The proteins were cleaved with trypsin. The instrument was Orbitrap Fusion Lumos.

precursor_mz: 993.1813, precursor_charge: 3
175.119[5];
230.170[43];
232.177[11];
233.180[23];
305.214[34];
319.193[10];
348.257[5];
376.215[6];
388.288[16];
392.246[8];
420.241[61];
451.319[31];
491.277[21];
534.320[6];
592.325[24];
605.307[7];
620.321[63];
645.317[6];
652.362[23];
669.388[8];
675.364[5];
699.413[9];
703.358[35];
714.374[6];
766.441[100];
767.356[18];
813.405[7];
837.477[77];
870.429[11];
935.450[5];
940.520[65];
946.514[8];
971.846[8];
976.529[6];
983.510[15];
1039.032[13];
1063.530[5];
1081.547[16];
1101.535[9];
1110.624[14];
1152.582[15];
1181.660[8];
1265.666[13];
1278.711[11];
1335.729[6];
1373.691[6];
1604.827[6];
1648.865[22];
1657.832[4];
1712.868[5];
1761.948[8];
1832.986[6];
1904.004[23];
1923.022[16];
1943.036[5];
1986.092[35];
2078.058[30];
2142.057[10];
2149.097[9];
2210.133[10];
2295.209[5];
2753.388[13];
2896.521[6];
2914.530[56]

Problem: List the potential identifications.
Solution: (tmtpro)-DAEM(ox)PATEK(tmtpro)DLAEDAPW(diox)K(tmtpro) [highly likely]

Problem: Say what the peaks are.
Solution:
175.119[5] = n/a;
230.170[43] = n/a;
232.177[11] = n/a;
233.180[23] = n/a;
305.214[34] = cleaved tag;
319.193[10] = n/a;
348.257[5] = n/a;
376.215[6] = n/a;
388.288[16] = n/a;
392.246[8] = a(1);
420.241[61] = b(1);
451.319[31] = y(1);
491.277[21] = b(2);
534.320[6] = n/a;
592.325[24] = a(3);
605.307[7] = n/a;
620.321[63] = b(3);
645.317[6] = n/a;
652.362[23] = y(2)-NH3;
669.388[8] = y(2);
675.364[5] = n/a;
699.413[9] = n/a;
703.358[35] = b(4)-CH4SO;
714.374[6] = n/a;
766.441[100] = y(3);
767.356[18] = b(4);
813.405[7] = n/a;
837.477[77] = y(4);
870.429[11] = n/a;
935.450[5] = b(6);
940.520[65] = n/a;
946.514[8] = internal PATEK(tmtpro)D;
971.846[8] = p-CH4SO^3+;
976.529[6] = n/a;
983.510[15] = n/a;
1039.032[13] = n/a;
1063.530[5] = y(6)-H2O;
1081.547[16] = y(6);
1101.535[9] = b(8)-CH4SO;
1110.624[14] = n/a;
1152.582[15] = y(7);
1181.660[8] = n/a;
1265.666[13] = y(8);
1278.711[11] = n/a;
1335.729[6] = n/a;
1373.691[6] = n/a;
1604.827[6] = n/a;
1648.865[22] = b(10)-CH4SO;
1657.832[4] = n/a;
1712.868[5] = b(10);
1761.948[8] = b(11)-CH4SO;
1832.986[6] = b(12)-CH4SO;
1904.004[23] = n/a;
1923.022[16] = n/a;
1943.036[5] = n/a;
1986.092[35] = n/a;
2078.058[30] = n/a;
2142.057[10] = n/a;
2149.097[9] = n/a;
2210.133[10] = n/a;
2295.209[5] = n/a;
2753.388[13] = n/a;
2896.521[6] = n/a;
2914.530[56] = n/a

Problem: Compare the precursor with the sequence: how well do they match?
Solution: Against the calculated m/z of 993.1809, the error is +0.4 ppm.